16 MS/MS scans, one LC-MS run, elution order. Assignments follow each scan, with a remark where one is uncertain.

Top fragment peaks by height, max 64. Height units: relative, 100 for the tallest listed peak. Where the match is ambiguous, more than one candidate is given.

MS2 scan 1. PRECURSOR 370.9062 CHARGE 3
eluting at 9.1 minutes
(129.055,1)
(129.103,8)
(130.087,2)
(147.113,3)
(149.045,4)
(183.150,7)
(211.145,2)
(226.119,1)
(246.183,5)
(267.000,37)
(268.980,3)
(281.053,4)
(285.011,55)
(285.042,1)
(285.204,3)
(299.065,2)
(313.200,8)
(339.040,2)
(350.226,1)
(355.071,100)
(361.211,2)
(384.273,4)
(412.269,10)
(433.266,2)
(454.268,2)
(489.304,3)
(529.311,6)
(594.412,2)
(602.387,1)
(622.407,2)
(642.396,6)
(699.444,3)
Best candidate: RGVVPIKDVK
Assignment confidence: 99%
Could also be: none found
Matched intensity: 20%; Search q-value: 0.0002
Explained peaks: b4 (412.269) | b3 (313.200) | y1-18 (129.103) | y2 (246.183) | a4 (384.273) | y1 (147.113) | y6 (699.444) | a3 (285.204) | y4 (489.304) | a6 (594.412) | b6 (622.407) | b8^2 (433.266) | y3 (361.211) | y1-17 (130.087) | y5 (602.387) | y6^2 (350.226)

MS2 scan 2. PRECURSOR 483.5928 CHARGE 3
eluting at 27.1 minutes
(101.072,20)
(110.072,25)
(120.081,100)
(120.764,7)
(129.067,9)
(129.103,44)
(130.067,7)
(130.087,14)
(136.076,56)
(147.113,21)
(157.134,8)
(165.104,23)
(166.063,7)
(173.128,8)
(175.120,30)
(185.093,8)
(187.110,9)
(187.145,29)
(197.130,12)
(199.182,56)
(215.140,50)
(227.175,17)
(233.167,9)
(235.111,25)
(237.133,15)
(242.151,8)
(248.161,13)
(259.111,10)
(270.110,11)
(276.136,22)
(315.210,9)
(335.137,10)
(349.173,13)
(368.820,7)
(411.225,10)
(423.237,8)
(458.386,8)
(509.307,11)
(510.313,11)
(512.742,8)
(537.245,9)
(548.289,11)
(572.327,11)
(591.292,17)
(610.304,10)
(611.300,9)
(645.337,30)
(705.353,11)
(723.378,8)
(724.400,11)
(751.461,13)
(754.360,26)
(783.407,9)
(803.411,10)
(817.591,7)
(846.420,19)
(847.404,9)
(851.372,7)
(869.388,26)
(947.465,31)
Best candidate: ILFQTSNPHYTK
Assignment confidence: 99%
Could also be: none found
Matched intensity: 44%; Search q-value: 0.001
Explained peaks: F immonium (120.081) | Y immonium (136.076) | a2 (199.182) | y1-18 (129.103) | y8 (947.465) | y5 (645.337) | H immonium (110.072) | y1 (147.113) | Q immonium (101.072) | y7 (846.420) | b2 (227.175) | y1-17 (130.087) | y2 (248.161) | y4 (548.289) | y3 (411.225)

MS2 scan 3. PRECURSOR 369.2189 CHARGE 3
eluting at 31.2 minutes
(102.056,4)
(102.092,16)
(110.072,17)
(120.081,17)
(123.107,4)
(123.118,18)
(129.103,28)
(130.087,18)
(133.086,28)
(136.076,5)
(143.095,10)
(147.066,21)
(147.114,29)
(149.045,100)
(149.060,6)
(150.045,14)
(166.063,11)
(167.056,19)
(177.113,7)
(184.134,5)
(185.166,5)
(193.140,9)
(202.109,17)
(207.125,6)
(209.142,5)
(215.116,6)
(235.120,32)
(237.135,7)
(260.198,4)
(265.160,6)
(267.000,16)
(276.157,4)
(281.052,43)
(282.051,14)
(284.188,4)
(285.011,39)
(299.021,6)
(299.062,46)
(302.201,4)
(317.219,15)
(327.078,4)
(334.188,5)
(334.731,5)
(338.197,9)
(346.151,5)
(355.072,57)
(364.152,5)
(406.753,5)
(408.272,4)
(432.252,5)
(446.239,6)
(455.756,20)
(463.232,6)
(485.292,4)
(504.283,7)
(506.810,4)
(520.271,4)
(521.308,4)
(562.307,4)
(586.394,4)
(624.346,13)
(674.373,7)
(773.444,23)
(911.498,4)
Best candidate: VPHVEINGIK
Assignment confidence: 90%
Could also be: none found
Matched intensity: 15%; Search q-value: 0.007
Explained peaks: y1 (147.114) | y1-18 (129.103) | y1-17 (130.087) | H immonium (110.072) | y3 (317.219) | b6^2 (338.197) | b3 (334.188) | E immonium (102.056) | y2 (260.198) | b5 (562.307)

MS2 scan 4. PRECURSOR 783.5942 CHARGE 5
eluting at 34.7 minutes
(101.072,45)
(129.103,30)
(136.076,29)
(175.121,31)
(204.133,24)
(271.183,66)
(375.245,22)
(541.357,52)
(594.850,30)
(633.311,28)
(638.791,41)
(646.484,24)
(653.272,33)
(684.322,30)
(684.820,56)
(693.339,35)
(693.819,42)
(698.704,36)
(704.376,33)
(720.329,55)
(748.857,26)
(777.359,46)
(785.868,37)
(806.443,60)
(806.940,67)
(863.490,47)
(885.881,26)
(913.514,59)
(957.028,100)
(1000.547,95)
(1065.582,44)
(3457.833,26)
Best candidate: QLQAQHHPDMAQQGSEQSSTLNQAYHTLKDPLRR
Assignment confidence: 60%
Could also be: none found
Explained peaks: y16^2 (957.028) | y17^2 (1000.547) | y13^2 iso1 (806.940) | y4^2 (271.183) | y13^2 (806.443) | y15^2 (913.514) | b12-17^2 (684.820) | y4 (541.357) | b14-17^2 (777.359) | a1 (101.072) | b14^2 (785.868) | b12^2 (693.339) | y1 (175.121) | b12-18^2 (684.322) | Y immonium (136.076) | b13-17^2 (748.857)

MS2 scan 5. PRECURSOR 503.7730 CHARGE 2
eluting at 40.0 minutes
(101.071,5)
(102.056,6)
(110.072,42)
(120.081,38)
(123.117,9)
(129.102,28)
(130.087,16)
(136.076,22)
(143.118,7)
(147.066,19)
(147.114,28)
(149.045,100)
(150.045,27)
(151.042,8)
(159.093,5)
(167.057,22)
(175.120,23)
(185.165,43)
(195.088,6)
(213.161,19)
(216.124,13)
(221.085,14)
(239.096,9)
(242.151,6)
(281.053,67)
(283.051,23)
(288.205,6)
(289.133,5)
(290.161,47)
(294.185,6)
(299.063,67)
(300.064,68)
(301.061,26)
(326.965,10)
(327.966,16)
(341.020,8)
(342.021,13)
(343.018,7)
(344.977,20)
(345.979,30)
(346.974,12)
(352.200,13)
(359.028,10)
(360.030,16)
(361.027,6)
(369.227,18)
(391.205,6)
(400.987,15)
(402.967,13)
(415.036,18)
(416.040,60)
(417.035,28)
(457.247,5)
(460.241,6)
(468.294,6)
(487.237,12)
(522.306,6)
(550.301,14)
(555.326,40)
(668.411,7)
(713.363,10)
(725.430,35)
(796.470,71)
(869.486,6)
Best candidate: HGIELYFK
Assignment confidence: 99%
Could also be: none found
Matched intensity: 21%; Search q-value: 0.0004
Explained peaks: b3-18 (290.161) | H immonium (110.072) | F immonium (120.081) | y1 (147.114) | y1-18 (129.102) | Y immonium (136.076) | y1-17 (130.087) | b5 (550.301) | b6 (713.363) | b2 (195.088) | E immonium (102.056) | a5 (522.306) | y2 (294.185) | y7 (869.486) | y3 (457.247)

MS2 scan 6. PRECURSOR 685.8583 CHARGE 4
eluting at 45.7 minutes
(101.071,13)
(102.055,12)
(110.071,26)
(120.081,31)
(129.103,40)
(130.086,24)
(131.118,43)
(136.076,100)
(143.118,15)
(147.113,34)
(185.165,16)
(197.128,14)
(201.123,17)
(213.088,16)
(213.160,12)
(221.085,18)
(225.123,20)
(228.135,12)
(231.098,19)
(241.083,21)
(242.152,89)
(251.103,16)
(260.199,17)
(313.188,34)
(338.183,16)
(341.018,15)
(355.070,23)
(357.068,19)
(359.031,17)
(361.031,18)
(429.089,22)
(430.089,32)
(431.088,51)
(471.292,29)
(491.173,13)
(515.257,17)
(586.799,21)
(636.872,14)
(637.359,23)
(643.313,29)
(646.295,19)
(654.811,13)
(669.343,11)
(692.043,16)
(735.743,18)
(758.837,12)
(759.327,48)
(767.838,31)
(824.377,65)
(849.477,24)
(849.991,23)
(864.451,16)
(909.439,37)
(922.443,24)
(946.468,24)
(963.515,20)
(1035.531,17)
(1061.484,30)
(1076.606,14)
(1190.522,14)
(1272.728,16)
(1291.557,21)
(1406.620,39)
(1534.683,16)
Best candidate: EEDYLQQHPEAKPVIVIDRFEGK
Assignment confidence: 90%
Could also be: none found
Matched intensity: 31%; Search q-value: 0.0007
Explained peaks: Y immonium (136.076) | b14-17^2 (824.377) | y1-18 (129.103) | y1 (147.113) | F immonium (120.081) | H immonium (110.071) | y1-17 (130.086) | y15^2 (849.477) | b2-18 (241.083) | y8 (963.515) | a2 (231.098) | y11 (1272.728) | y7 (864.451) | y11^2 (636.872) | y9 (1076.606) | Q immonium (101.071) | a1 (102.055)

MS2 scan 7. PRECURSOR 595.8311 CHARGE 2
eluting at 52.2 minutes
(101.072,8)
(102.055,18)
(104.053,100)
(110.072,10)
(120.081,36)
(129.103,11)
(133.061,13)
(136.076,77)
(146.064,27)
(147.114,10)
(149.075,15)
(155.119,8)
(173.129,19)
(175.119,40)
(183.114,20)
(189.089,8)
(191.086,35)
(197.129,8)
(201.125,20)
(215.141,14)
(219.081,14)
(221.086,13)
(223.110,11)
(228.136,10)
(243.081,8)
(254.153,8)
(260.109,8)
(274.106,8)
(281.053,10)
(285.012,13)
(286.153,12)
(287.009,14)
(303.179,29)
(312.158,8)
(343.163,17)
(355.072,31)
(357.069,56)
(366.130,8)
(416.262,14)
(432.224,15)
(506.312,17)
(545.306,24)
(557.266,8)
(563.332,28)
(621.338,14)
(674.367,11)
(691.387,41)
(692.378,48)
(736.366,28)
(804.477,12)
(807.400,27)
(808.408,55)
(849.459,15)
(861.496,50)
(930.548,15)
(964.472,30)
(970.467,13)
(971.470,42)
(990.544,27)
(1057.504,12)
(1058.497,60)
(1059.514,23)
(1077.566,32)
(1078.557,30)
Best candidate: LSEGLQFLQR
Assignment confidence: 99%
Could also be: none found
Matched intensity: 30%; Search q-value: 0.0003
Explained peaks: y7 (861.496) | y5 (691.387) | y1 (175.119) | F immonium (120.081) | y9 (1077.566) | y2 (303.179) | y4 (563.332) | y8 (990.544) | b2-18 (183.114) | b2 (201.125) | a2 (173.129) | E immonium (102.055) | y3 (416.262) | y6 (804.477) | y2-17 (286.153) | y5-17 (674.367) | int. SEG (274.106) | b3-18 (312.158) | Q immonium (101.072)
Likely also present: MSYDFLEQR, 2+, precursor 594.77. Ions: b2 (219.081) | y3 (432.224) | y4 (545.306) | y5 (692.378) | y6 (807.400) | y7 (970.467) | y8 (1057.504)

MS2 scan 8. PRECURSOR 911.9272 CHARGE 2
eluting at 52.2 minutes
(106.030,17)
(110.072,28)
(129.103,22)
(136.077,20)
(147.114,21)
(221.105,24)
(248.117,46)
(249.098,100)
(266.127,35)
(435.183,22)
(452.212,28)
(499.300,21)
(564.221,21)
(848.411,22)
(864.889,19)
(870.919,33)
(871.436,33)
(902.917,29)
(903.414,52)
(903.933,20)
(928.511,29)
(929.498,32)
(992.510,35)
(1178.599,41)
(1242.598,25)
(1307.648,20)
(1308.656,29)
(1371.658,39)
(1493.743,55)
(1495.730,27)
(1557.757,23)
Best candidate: QHWESYGQMLLM[Oxidation]QR
Assignment confidence: 55%
Could also be: QHWESYGQM[Oxidation]LLMQR (30%)
Explained peaks for the leading candidate: b2-17 (249.098) | y12-64 (1493.743) | precursor-17^2 (903.414) | b2-18 (248.117) | y11 (1371.658) | b2 (266.127) | y8 (992.510) | precursor-18^2 (902.917) | y11-64 iso1 (1308.656) | y8-64 (928.511) | b3 (452.212) | H immonium (110.072) | y10 (1242.598) | y12 (1557.757) | b3-17 (435.183) | b4-17 (564.221) | y4-64 (499.300) | y11-64 (1307.648) | Y immonium (136.077)

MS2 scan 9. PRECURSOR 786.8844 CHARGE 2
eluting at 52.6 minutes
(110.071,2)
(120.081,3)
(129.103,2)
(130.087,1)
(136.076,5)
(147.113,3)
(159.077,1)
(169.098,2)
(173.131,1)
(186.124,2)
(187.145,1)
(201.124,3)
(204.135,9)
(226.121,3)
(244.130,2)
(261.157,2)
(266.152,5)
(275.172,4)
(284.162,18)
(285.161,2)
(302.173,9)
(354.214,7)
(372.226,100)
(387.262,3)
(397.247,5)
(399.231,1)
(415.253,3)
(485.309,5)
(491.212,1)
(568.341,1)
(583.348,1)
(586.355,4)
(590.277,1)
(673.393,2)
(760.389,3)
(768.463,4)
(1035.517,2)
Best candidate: LSSSYFQGIVDDNK
Assignment confidence: 90%
Could also be: none found
Matched intensity: 13%; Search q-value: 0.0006
Explained peaks: Y immonium (136.076) | F immonium (120.081) | b2 (201.124) | y7 (760.389) | y1 (147.113) | y1-18 (129.103) | y9 (1035.517) | y2-17 (244.130) | y2 (261.157) | y5 (590.277) | y1-17 (130.087) | y4 (491.212) | a2 (173.131)

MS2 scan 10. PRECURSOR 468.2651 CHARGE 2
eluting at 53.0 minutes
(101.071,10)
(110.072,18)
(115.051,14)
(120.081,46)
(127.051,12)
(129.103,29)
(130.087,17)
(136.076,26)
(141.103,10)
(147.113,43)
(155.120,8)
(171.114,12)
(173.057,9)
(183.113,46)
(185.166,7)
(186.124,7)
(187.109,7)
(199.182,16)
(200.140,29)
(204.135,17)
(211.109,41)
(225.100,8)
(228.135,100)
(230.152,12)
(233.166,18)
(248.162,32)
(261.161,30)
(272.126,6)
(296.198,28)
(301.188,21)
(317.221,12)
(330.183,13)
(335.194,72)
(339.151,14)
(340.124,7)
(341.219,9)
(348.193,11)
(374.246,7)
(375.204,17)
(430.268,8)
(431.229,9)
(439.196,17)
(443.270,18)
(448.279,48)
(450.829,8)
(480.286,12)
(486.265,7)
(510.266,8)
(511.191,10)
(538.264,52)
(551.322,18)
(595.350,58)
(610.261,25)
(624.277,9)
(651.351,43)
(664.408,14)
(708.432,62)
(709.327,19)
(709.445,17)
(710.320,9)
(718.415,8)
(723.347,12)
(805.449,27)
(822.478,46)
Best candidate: GDVLAYLGK
Assignment confidence: 90%
Could also be: none found
Matched intensity: 16%; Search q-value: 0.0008
Explained peaks: y1 (147.113) | y1-18 (129.103) | Y immonium (136.076) | y5 (551.322) | y2 (204.135) | y1-17 (130.087) | y6 (664.408) | y4 (480.286) | y3 (317.221) | b2 (173.057) | y2-17 (187.109) | y2-18 (186.124) | b3 (272.126)

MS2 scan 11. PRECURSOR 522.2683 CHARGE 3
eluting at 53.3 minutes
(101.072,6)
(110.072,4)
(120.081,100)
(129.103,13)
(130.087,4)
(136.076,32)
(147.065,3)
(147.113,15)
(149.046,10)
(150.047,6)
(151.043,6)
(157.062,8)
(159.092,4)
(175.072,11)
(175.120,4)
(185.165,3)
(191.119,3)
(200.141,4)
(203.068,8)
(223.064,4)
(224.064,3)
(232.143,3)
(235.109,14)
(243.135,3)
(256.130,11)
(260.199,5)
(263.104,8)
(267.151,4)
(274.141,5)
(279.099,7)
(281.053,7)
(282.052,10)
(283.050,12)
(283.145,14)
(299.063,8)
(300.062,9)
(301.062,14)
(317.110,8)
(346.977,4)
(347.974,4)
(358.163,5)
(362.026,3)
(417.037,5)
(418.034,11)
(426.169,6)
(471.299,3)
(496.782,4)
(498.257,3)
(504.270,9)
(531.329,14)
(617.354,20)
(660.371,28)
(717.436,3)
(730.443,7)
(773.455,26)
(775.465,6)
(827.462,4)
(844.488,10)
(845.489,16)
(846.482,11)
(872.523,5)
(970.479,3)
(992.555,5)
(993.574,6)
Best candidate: FYDFFAGSQNLKK
Assignment confidence: 90%
Could also be: none found
Matched intensity: 36%; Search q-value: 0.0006
Explained peaks: F immonium (120.081) | Y immonium (136.076) | y8 (845.489) | y1 (147.113) | a2 (283.145) | y1-18 (129.103) | b3 (426.169) | Q immonium (101.072) | y9 (992.555) | y9^2 (496.782) | y1-17 (130.087) | y6 (717.436)

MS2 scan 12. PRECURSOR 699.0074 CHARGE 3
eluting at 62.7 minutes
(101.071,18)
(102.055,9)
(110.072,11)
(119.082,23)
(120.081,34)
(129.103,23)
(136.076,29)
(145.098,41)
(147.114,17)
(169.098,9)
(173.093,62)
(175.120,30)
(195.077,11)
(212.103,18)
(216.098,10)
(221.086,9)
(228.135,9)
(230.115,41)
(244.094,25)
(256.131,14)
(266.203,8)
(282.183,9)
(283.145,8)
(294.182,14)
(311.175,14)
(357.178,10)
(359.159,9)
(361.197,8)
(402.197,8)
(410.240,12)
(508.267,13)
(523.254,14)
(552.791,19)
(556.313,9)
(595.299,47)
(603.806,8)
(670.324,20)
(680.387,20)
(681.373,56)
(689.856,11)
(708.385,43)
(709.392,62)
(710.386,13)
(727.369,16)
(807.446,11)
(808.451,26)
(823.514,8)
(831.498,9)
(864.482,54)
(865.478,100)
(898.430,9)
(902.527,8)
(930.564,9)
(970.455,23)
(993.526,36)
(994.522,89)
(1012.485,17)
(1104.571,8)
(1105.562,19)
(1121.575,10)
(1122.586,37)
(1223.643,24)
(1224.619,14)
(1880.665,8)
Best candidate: NELKAPDSDINEVFNDFK
Assignment confidence: 90%
Could also be: none found
Matched intensity: 17%; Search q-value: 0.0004
Explained peaks: F immonium (120.081) | b2 (244.094) | b9 (970.455) | y1-18 (129.103) | y5 (670.324) | y1 (147.114) | y8 (1012.485) | y4 (523.254) | y2 (294.182) | b3 (357.178) | a2 (216.098) | y7 (898.430) | E immonium (102.055) | b5 (556.313)

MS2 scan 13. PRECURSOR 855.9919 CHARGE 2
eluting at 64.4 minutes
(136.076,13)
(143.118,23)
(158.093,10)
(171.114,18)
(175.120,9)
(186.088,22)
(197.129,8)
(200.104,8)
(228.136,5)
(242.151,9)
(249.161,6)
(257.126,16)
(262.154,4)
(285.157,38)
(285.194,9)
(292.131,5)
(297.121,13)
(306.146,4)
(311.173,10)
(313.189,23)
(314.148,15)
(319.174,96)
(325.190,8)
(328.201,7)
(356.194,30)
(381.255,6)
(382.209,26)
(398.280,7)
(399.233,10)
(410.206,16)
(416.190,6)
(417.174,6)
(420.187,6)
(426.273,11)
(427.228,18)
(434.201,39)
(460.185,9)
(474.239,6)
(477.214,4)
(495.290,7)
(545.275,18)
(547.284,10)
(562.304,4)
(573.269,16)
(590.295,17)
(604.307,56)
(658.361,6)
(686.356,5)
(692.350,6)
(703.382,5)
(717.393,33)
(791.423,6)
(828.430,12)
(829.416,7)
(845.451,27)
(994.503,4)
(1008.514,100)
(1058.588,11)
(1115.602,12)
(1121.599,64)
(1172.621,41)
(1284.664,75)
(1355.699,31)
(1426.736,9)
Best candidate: LQQLLGELNYVRHK
Assignment confidence: 90%
Could also be: none found
Matched intensity: 7%; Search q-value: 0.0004
Explained peaks: b10 (1172.621) | Y immonium (136.076) | y9 (1115.602) | y8 (1058.588) | b2 (242.151)

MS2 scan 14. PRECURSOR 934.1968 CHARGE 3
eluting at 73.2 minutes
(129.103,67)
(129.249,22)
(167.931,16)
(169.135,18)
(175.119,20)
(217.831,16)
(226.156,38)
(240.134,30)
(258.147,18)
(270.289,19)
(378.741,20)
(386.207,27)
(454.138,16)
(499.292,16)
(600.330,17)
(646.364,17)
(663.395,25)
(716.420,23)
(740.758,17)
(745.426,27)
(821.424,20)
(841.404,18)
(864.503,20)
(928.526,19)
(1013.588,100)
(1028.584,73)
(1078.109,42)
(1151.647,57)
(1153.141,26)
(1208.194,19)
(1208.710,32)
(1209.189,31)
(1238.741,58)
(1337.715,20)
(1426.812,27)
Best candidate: KEQLFVSQLTSITSPKPSLPMSLLR
Assignment confidence: 99%
Could also be: none found
Matched intensity: 64%; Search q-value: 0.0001
Explained peaks: y9 (1013.588) | y19^2 (1028.584) | y11 (1238.741) | y21^2 (1151.647) | y20^2 (1078.109) | int. PK (226.156) | b2-18 (240.134) | y13 (1426.812) | b6 (745.426) | b3 (386.207) | y12^2 (663.395) | y6 (716.420) | y16^2 (864.503) | y1 (175.119) | y22^2 (1208.194) | precursor-17^3 (928.526) | b2 (258.147) | b5 (646.364) | b4 (499.292)

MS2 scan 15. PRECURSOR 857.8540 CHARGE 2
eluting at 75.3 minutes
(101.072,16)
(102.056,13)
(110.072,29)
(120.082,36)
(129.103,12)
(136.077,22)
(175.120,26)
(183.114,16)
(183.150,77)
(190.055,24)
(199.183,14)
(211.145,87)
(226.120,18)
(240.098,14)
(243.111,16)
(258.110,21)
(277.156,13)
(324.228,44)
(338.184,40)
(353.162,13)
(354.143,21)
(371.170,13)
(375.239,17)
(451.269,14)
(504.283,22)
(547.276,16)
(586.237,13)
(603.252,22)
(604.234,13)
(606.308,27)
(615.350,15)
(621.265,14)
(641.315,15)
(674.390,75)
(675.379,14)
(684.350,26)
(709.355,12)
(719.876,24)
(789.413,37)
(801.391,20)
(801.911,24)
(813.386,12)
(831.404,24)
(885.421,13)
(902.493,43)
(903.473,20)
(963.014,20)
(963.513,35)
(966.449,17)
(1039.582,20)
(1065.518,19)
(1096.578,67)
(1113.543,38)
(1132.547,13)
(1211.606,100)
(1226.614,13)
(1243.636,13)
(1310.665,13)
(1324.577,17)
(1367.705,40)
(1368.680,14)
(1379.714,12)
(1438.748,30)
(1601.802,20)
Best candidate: [Acetyl]-M[Oxidation]NSSGDNAGFEWWR
Assignment confidence: 90%
Could also be: none found
Matched intensity: 9%; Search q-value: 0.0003
Explained peaks: F immonium (120.082) | y1 (175.120) | b1 (190.055) | y11 (1324.577) | y3 (547.276) | b2-64 (240.098) | E immonium (102.056)

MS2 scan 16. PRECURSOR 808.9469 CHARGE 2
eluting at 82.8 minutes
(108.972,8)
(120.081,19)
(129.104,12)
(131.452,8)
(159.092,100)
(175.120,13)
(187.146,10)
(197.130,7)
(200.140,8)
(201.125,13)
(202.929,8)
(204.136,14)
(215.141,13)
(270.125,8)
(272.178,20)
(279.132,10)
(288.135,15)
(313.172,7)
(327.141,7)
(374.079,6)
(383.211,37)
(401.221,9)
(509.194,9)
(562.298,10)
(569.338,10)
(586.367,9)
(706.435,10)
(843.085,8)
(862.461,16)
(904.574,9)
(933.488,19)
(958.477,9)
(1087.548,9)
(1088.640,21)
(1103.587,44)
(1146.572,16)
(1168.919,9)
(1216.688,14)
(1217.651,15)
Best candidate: ITWIGLASNVGMAVGK
Assignment confidence: 90%
Could also be: none found
Matched intensity: 56%; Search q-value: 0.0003
Explained peaks: W immonium (159.092) | y12 (1103.587) | b3-18 (383.211) | y10 (933.488) | y9 (862.461) | int. TW (288.135) | y2 (204.136) | y13 (1216.688) | b2 (215.141) | y1-18 (129.104) | a2 (187.146) | y6 (562.298) | b3 (401.221) | int. TW-18 (270.125) | b2-18 (197.130)

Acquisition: The sample was obtained from Saccharomyces cerevisiae. Percoll-gradient purified mitochondria from YPGlyA-grown cells, guanidine lysis, acetone precipitation, tryptic digestion; Evosep One with Orbitrap Exploris 480, DDA positive mode; searches include phosphoadenosine (HKSTY) and phosphorylation variable modifications. Conditions of this sample: material: mitochondria; genotype: wild type; method: Orbitrap Exploris 480, DDA positive mode. Protein digestion was performed with trypsin. Ions fragmented via HCD.